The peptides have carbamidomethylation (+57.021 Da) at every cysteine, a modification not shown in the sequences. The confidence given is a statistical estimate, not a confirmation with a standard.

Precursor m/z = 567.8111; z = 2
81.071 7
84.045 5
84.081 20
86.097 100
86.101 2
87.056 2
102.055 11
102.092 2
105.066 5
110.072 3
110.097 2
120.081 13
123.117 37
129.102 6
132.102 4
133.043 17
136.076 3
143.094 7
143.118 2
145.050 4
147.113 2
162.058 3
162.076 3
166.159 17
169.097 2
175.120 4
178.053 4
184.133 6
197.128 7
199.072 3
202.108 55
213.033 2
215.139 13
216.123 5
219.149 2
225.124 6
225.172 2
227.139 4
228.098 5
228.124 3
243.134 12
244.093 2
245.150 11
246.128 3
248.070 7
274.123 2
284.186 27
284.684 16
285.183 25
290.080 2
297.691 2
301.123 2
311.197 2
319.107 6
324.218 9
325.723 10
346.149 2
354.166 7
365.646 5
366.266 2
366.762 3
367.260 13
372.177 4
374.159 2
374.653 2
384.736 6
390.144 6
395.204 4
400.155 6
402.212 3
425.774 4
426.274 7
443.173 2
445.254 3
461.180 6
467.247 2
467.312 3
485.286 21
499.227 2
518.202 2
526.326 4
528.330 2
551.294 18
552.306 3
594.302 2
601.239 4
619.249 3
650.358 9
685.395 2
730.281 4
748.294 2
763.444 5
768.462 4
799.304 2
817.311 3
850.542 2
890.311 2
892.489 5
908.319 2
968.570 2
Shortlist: {"[+27.9949]-TLEIVGVGYR": 0.65}
Fragment ions: 84.045 [immonium E-H2O], 86.097 [immonium L/I], 102.055 [a1], 136.076 [immonium Y], 175.120 [y1], 215.139 [a2], 225.124 [b2-H2O], 243.134 [b2], 354.166 [b3-H2O], 372.177 [b3], 395.204 [y3], 467.247 [b4-H2O], 551.294 [y5], 650.358 [y6], 763.444 [y7], 892.489 [y8]

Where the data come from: Digested with trypsin. The spectra come from Q Exactive HF-X, and fragmentation was by HCD.